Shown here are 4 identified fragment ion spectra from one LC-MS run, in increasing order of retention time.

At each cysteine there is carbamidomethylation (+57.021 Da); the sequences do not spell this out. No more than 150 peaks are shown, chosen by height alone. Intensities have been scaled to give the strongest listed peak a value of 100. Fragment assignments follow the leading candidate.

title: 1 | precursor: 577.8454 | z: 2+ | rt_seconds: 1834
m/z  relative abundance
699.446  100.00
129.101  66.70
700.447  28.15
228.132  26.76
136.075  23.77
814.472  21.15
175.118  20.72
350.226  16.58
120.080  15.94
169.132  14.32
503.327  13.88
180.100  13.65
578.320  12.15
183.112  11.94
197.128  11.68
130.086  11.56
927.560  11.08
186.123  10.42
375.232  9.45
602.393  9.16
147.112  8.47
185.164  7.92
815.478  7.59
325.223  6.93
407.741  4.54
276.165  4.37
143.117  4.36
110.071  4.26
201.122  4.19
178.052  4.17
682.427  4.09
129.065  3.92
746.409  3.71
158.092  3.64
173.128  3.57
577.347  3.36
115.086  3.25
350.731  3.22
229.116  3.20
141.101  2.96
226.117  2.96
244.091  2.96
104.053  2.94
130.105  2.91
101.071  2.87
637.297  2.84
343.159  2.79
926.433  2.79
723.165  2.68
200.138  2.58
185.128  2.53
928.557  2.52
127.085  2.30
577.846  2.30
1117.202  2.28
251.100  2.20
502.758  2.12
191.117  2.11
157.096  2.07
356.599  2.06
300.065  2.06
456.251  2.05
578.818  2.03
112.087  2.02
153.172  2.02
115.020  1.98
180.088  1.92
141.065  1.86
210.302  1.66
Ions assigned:
101.071	a(2)
112.087	immonium R-NH3
129.065	b(2)
129.101	GV-CO internal
130.105	GV-CO internal+i
157.096	GV internal
158.092	y(1)-NH3
169.132	PV-CO internal
173.128	VT-CO internal
175.118	y(1)
183.112	VT-H2O internal
197.128	PV internal
200.138	a(3)
201.122	VT internal
228.132	b(3)
229.116	ID internal
276.165	y(2)
325.223	PVK internal
350.226	y(6)^2
350.731	y(6)^2+i
375.232	y(3)
407.741	y(7)^2
503.327	y(4)
577.846	p^2
602.393	y(5)
699.446	y(6)
700.447	y(6)+i
814.472	y(7)
815.478	y(7)+i
927.560	y(8)
928.557	y(8)+i
Sequence: AGVIDPVKVTR, 0.99
Molecular formula: C51H91N15O15

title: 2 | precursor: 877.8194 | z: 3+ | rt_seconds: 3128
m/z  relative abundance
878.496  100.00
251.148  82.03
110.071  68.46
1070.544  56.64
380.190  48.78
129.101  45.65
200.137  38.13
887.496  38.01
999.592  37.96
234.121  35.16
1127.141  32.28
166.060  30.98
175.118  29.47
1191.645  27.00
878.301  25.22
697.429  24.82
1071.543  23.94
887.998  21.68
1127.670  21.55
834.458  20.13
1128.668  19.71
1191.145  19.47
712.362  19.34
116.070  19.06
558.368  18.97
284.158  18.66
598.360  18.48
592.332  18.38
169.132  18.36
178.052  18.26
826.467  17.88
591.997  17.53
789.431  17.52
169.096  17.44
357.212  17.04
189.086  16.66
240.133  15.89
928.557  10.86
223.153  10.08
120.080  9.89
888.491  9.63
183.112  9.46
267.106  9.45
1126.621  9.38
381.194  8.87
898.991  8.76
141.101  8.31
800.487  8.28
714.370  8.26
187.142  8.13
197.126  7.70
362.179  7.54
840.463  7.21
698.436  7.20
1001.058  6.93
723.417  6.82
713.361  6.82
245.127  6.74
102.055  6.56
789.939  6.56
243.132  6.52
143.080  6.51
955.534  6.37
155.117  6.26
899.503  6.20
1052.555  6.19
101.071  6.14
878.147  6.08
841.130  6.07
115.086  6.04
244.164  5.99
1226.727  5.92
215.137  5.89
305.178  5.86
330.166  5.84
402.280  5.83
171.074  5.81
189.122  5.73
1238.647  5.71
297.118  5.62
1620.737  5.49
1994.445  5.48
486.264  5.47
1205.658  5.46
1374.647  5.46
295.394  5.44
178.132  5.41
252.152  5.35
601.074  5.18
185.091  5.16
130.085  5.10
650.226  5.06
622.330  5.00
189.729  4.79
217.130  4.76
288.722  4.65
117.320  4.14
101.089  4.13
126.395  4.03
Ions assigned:
101.071	immonium Q
102.055	immonium E
110.071	immonium H
175.118	y(1)
223.153	a(2)
251.148	b(2)
252.152	b(2)+i
362.179	b(3)-H2O
380.190	b(3)
381.194	b(3)+i
402.280	y(3)
558.368	y(5)
800.487	y(7)
834.458	y(15)^2
898.991	y(16)^2
928.557	y(8)
955.534	y(17)^2
999.592	y(9)
1126.621	y(20)^2
1127.670	y(10)
1128.668	y(10)+i
1191.145	y(21)^2
1191.645	y(21)^2+i
1226.727	y(11)
Sequence: IHEIQTIEQANQVKAQLEGVKVR, 0.99
Molecular formula: C114H195N35O36

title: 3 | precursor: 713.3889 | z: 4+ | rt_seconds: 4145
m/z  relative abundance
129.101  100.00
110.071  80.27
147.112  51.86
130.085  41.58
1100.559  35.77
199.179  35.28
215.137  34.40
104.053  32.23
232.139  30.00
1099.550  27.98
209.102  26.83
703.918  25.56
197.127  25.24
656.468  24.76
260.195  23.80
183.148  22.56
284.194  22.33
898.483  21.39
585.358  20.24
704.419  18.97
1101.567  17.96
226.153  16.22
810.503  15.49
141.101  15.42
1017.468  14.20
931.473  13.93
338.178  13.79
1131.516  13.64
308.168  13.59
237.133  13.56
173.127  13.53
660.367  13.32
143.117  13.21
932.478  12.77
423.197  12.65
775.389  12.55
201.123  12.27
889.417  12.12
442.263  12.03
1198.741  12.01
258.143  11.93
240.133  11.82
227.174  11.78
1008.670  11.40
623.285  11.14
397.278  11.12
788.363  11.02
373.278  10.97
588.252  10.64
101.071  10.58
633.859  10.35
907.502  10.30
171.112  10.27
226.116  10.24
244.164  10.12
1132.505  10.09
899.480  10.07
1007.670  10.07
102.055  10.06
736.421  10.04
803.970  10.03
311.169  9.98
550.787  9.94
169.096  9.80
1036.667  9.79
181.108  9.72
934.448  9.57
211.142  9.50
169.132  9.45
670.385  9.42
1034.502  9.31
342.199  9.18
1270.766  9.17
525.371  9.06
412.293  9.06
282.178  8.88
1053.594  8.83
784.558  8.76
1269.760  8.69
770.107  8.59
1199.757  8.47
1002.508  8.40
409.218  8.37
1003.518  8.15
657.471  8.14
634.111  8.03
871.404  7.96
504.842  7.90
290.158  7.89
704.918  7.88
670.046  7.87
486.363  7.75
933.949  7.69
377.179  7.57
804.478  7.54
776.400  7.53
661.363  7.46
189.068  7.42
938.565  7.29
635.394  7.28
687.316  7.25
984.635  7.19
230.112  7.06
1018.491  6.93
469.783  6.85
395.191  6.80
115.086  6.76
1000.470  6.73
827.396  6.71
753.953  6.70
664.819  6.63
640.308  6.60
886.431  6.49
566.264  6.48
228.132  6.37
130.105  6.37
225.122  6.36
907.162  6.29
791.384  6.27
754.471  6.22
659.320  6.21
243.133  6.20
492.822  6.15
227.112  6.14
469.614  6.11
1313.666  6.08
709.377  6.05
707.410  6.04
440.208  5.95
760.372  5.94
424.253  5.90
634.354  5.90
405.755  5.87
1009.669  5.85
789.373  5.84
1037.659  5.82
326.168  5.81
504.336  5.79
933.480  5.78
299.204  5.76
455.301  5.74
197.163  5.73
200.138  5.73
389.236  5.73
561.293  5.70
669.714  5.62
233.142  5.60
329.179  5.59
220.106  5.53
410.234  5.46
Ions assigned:
101.071	immonium Q
102.055	immonium E
104.053	immonium M
110.071	immonium H
129.101	y(1)-H2O
130.085	y(1)-NH3
130.105	y(1)-H2O+i
147.112	y(1)
189.068	b(2)
260.195	y(2)
284.194	GLL internal
299.204	KGL internal
308.168	VHA internal
311.169	NLT-H2O internal
329.179	NLT internal
338.178	TVH internal
373.278	y(3)
397.278	GLLL internal
409.218	TVHA internal
423.197	HAVD internal
469.614	y(13)^3
486.363	y(4)
492.822	y(9)^2
566.264	b(10)^2
588.252	b(5)
635.394	y(12)^2
656.468	y(6)
657.471	y(6)+i
664.819	b(12)-NH3^2
687.316	b(6)
703.918	y(13)^2
704.419	y(13)^2+i
704.918	y(13)^2+2i
760.372	a(7)
784.558	y(7)
788.363	b(7)
789.373	b(7)+i
791.384	b(14)^2
803.970	y(15)^2
804.478	y(15)^2+i
871.404	b(8)-H2O
889.417	b(8)
907.162	y(25)^3
907.502	y(25)^3+i
933.949	b(17)^2
934.448	b(17)^2+i
984.635	y(9)
1017.468	b(9)
1131.516	b(10)
1198.741	y(11)
1269.760	y(12)
1270.766	y(12)+i
Sequence: MGNERVTTQNLTVHAVDAEKGLLLIK, 0.99
Molecular formula: C123H212N36O39S
Likely co-fragmented peptide: SRIGKLPIAVPAGVDVTIDGR (3+, m/z 712.08): y(2) 232.139, y(5) 561.293, y(6) 660.367, y(7) 775.389, y(9) 931.473, y(10) 1002.508

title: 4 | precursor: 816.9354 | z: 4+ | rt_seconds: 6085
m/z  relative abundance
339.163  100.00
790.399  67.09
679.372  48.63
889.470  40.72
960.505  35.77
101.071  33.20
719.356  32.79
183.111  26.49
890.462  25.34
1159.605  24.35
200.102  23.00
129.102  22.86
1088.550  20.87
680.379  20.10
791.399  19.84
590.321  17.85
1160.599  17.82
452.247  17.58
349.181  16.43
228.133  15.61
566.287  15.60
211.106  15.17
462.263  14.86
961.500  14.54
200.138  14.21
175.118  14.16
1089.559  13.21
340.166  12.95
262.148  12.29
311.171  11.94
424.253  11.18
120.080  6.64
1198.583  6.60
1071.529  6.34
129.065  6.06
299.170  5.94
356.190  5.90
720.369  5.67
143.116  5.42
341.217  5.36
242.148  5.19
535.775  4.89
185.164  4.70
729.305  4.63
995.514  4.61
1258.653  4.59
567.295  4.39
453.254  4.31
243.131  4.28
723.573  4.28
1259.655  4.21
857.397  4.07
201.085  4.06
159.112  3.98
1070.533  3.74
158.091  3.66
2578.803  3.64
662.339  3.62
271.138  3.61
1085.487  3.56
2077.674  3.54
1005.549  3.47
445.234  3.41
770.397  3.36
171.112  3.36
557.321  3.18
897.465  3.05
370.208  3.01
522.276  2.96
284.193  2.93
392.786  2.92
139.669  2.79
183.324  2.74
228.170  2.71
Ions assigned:
101.071	a(1)
143.116	VA-CO internal
158.091	y(1)-NH3
171.112	VA internal
175.118	y(1)
200.102	AQ internal
200.138	a(2)
201.085	AE internal
211.106	b(2)-NH3
228.133	b(2)
228.170	VK internal
242.148	QL internal
243.131	LE internal
262.148	y(2)
271.138	AQA internal
284.193	LVA internal
299.170	VAQ internal
339.163	b(3)-NH3
340.166	b(3)-NH3+i
341.217	VQL internal
349.181	y(3)
356.190	b(3)
370.208	VAQA internal
445.234	y(8)^2
452.247	b(4)-NH3
453.254	b(4)-NH3+i
462.263	y(4)
535.775	y(10)-H2O^2
566.287	b(5)-NH3
567.295	b(5)-NH3+i
590.321	y(5)
679.372	b(6)-NH3
680.379	b(6)-NH3+i
719.356	y(6)
790.399	y(7)
791.399	y(7)+i
889.470	y(8)
960.505	y(9)
961.500	y(9)+i
995.514	b(18)-NH3^2
1071.529	y(10)-NH3
1088.550	y(10)
1089.559	y(10)+i
1159.605	y(11)
1160.599	y(11)+i
1258.653	y(12)
1259.655	y(12)+i
Sequence: QVQLNILEVKSPETDAQLVAQAVAEQLSSR, 0.90
Molecular formula: C140H238N40O49

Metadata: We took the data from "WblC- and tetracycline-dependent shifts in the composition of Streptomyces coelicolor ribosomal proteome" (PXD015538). Sample: Streptomyces coelicolor A3(2). YEME cultures treated with 0.25 µg/ml tetracycline for 2 h; 70S ribosomes purified by sucrose gradient, urea denatured, reduced, alkylated, trypsin digested, C18 cleaned; nanoLC C18 100 min gradient, Q Exactive HCD, label-free quantification in MaxQuant. Sample details: strain: A3(2); material: 70S ribosome fraction; genotype: wblC deletion mutant; treatment: tetracycline; dose: 0.25 µg/ml; time: 2 h. The sample was digested using trypsin. Run on Q Exactive, fragmented with HCD.